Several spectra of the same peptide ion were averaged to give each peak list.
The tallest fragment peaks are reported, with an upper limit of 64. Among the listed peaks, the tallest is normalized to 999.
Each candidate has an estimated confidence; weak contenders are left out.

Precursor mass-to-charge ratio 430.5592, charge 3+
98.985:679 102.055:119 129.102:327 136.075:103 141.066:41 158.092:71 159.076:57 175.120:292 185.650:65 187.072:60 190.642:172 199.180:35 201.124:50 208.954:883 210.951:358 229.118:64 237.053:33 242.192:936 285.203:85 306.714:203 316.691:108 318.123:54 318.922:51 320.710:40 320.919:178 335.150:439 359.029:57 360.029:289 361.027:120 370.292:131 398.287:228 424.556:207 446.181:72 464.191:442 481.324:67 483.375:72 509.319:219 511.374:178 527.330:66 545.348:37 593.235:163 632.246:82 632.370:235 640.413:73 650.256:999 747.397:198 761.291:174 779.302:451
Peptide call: RKLLEGEEC(cam)R - 99%
Mods: carbamidomethylation on C9; Calculated monoisotopic mass: 1288.6558 Da; Matched intensity: 46%; Cleavages seen: 8 of 9; Order taken from the database: R1-K2
Fragment assignments:
650.256 y5
779.302 y6
464.191 y3
335.150 y2
175.120 y1
398.287 b3
424.556 parent-18^3
511.374 b4
761.291 y6-18
190.642 b3-18^2
593.235 y4
370.292 a3
102.055 immonium E
285.203 b2
632.246 y5-18
640.413 b5
446.181 y3-18
483.375 a4
158.092 y1-17
187.072 int EG
159.076 int EG-28
318.123 y2-17
320.710 b5^2

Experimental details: Source species: Homo sapiens. The experiment used HCD for fragmentation.